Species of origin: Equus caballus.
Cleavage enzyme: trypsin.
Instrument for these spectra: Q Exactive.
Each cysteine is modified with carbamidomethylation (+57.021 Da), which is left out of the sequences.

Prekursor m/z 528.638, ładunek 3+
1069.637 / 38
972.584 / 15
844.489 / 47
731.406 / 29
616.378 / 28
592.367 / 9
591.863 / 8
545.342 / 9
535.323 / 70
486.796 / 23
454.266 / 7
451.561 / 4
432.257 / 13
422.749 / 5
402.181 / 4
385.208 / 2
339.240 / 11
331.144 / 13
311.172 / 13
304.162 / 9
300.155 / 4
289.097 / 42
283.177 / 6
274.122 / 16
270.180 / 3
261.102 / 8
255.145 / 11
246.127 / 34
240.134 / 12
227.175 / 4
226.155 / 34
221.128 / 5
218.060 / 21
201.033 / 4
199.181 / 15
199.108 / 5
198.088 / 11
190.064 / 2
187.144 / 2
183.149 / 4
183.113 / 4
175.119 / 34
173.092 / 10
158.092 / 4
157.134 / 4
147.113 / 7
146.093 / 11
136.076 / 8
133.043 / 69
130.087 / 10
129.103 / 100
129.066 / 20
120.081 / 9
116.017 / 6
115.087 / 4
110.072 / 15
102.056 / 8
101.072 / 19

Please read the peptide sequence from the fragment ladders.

The uncharged mass of the precursor at m/z 528.638 (3+) is 1582.892 Da.

Beginning at water plus a proton (19.018), read the y ions from the C-terminus:
y1 175.119: +156.101 = R
y2 304.162: +129.043 = E
y3 432.257: +128.095 = K
y4 545.342: +113.085 = L/I
y5 616.378: +71.036 = A
y6 731.406: +115.028 = D
y7 844.489: +113.083 = L/I
y8 972.584: +128.095 = K
y9 1069.637: +97.053 = P
From the final y ion to the whole peptide (MH+): 514.26 = an open gap

b ions read from the N-terminal end; the starting point is a proton (1.007):
b? 129.066: +128.059 = a gap (could be Q, or A + G, in either order)
b? 289.097: +160.031 = C(+57.02)
b? 402.181: +113.084 = L/I

The complement of y 1069.637 lies 113.09 from b 402.181: L/I

So far the sequence reads <128.059>CLLPKLDALKER, with masses in place of the unread parts. L = Leu or Ile.

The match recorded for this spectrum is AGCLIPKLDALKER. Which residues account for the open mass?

128.059: AG, 128.059 by calculation
Whole peptide: calculated 1582.886 Da, measured 1582.892.

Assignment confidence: near certain, 99%
Fragment ions:
101.07 a2
102.06 Imm-E
129.07 b2
133.04 Imm-C(cam)
158.09 y1-NH3
175.12 y1
190.06 int(GC-CO)
199.18 int(LI-CO)
218.06 int(GC)
226.16 int(PK)
227.18 int(LI)
246.13 int(CL-CO)
261.10 a3
274.12 int(CL)
289.10 b3
300.16 int(LDA)
304.16 y2
331.14 int(GCL)
339.24 int(IPK)
402.18 b4
422.75 y7++
432.26 y3
454.27 int(PKLD)
486.80 y8++
535.32 y9++
545.34 y4
591.86 y10++
592.37 y10++ isotope
616.38 y5
731.41 y6
844.49 y7
972.58 y8
1069.64 y9